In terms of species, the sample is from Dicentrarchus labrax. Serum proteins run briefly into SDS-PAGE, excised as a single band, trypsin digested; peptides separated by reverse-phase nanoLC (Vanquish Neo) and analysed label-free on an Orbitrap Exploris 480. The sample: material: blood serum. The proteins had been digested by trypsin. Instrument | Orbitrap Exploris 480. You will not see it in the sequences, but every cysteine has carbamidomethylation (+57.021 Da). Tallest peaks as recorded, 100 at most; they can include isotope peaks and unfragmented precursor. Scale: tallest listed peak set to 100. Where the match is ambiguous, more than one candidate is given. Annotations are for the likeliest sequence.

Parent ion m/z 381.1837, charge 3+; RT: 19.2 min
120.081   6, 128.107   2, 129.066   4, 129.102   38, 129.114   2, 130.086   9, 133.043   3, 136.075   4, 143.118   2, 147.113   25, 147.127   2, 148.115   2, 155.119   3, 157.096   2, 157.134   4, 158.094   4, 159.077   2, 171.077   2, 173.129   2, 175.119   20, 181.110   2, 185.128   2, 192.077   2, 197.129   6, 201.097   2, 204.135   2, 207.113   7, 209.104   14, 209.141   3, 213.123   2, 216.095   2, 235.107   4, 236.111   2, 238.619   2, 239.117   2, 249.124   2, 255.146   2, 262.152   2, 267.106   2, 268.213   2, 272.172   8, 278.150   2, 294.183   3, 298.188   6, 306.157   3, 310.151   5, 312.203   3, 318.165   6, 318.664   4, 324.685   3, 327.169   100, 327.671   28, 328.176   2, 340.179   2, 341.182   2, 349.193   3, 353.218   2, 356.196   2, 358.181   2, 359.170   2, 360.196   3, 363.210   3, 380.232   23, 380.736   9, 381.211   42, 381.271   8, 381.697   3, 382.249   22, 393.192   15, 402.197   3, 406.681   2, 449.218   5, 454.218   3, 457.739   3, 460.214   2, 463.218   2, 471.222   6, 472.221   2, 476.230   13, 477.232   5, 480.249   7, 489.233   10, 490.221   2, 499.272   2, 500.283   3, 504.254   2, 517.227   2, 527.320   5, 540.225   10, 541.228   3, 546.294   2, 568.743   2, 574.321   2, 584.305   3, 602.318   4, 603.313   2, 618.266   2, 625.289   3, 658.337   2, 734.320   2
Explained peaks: y1 = 175.119, y2 = 306.157, y3 = 393.192, y4 = 540.225, b4 = 402.197, b5 = 489.233, b6 = 602.318, y1-NH3 = 158.094, y4-CH4SO = 476.230, b5-H2O = 471.222, b6-H2O = 584.305, a6 = 574.321, Imm-R = 129.114, y4-CH4SO 13C = 477.232, y4 13C = 541.228
Potential peptides:
- KASDSLM[Oxidation]SMR (high, 99%)
Modified residues: oxidation on M7; Formula: C44H80N14O17S2; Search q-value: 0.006; Order not fixed by the main ion series: K1-D4